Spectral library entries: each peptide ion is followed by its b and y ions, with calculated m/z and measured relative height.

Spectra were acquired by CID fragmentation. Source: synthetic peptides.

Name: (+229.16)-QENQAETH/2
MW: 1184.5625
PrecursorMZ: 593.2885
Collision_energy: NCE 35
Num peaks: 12
257.124 725 y2
293.135 41 y5 2+
350.156 151 y6 2+
358.229 82 b1
414.678 452 y7 2+
457.204 233 y4
487.271 96 b2
601.314 178 b3
729.373 287 b4
800.410 383 b5
929.453 889 b6
1030.500 999 b7

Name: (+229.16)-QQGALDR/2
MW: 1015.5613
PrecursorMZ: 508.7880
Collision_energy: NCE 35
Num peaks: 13
175.119 380 y1
290.146 30 y2
330.177 50 y6 2+
358.229 150 b1
403.230 20 y3
474.267 80 y4
486.287 190 b2
531.289 80 y5
543.309 80 b3
614.346 250 b4
659.347 110 y6
727.430 240 b5
842.457 999 b6

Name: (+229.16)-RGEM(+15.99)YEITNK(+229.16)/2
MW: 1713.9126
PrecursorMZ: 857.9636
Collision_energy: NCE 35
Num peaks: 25
376.276 659 y1
386.271 440 b1
417.250 40 y5 2+
441.721 40 b5 2+
443.293 100 b2
490.319 480 y2
498.782 20 y6 2+
506.242 20 b6 2+
562.784 80 b7 2+
572.335 999 b3
591.366 719 y3
613.308 60 b8 2+
665.332 80 y9 2+
670.329 300 b9 2+
704.450 939 y4
719.371 200 b4
833.493 480 y5
882.434 160 b5
996.556 180 y6
1011.477 579 b6
1124.561 260 b7
1143.592 599 y7
1225.608 100 b8
1329.656 420 y9
1339.651 180 b9

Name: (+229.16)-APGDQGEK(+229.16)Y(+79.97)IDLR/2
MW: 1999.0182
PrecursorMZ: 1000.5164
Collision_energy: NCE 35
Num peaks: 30
288.203 270 y2
301.207 120 b1
398.260 20 b2
403.230 30 y3
455.282 20 b3
570.308 999 b4
621.348 20 b8 2+
698.367 60 b5
715.866 30 y9 2+
755.389 30 b6
759.344 50 y5
773.379 20 y10 2+
799.405 10 b10 2+
801.890 320 y11 2+
850.416 939 y12 2+
856.918 80 b11 2+
884.431 140 b7
913.461 90 b12 2+
1116.602 120 y6
1241.689 50 b8
1245.644 10 y7
1302.666 80 y8
1430.724 110 y9
1484.719 10 b9
1545.751 20 y10
1597.803 30 b10
1602.773 90 y11
1699.825 210 y12
1712.830 699 b11
1825.914 40 b12

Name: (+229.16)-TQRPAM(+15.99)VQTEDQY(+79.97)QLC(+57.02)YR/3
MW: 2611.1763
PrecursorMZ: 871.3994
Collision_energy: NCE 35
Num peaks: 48
308.192 40 b3 2+
331.218 70 b1
338.182 70 y2
356.719 10 b4 2+
392.237 40 b5 2+
459.276 60 b2
465.755 80 b6 2+
491.696 50 y6 2+
498.213 210 y3
515.289 90 b7 2+
555.726 10 y7 2+
579.319 180 b8 2+
611.297 70 y4
613.239 80 y8 2+
615.378 130 b3
629.842 60 b9 2+
677.760 30 y9 2+
694.364 280 b10 2+
712.430 120 b4
728.284 90 y10 2+
739.356 200 y5
751.877 999 b11 2+
783.467 200 b5
792.313 190 y11 2+
841.848 450 y12 2+
915.365 40 y13 2+
930.503 50 b6
937.421 100 b13 2+
950.884 80 y14 2+
982.385 110 y6
999.410 150 y15 2+
1001.451 200 b14 2+
1029.571 10 b7
1057.993 120 b15 2+
1077.461 30 y16 2+
1110.444 220 y7
1138.008 90 b16 2+
1141.490 50 y17 2+
1157.630 30 b8
1219.540 60 b17 2+
1225.471 190 y8
1354.513 40 y9
1387.720 10 b10
1455.561 80 y10
1502.747 20 b11
1583.620 70 y11
1682.688 20 y12
1997.813 10 y15

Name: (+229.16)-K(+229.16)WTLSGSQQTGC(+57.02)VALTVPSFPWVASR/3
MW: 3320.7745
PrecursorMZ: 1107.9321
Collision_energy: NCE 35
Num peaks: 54
475.248 10 y8 2+
523.775 30 y9 2+
537.839 10 b5 2+
587.428 30 b1
609.866 20 b7 2+
618.336 20 y5
673.895 40 b8 2+
715.389 120 y6
737.925 90 b9 2+
765.427 20 y14 2+
773.507 40 b2
788.448 100 b10 2+
816.959 50 b11 2+
845.443 10 y15 2+
862.457 60 y7
873.953 30 y16 2+
874.555 50 b3
896.974 310 b12 2+
924.477 20 y17 2+
946.509 410 b13 2+
949.489 40 y8
982.027 769 b14 2+
987.639 60 b4
988.507 40 y18 2+
1038.569 549 b15 2+
1046.542 999 y9
1052.536 40 y19 2+
1074.671 40 b5
1089.093 230 b16 2+
1124.563 20 y21 2+
1131.693 30 b6
1138.627 130 b17 2+
1145.610 180 y10
1168.079 10 y22 2+
1187.154 20 b18 2+
1218.725 30 b7
1224.621 10 y23 2+
1230.670 30 b19 2+
1246.658 240 y11
1304.204 20 b20 2+
1346.783 40 b8
1352.730 10 b21 2+
1359.742 100 y12
1368.184 30 y25 2+
1430.779 110 y13
1445.770 20 b22 2+
1474.842 40 b9
1495.304 10 b23 2+
1529.848 30 y14
1530.823 30 b24 2+
1574.339 10 b25 2+
1575.890 30 b10
1632.911 20 b11
1746.900 20 y16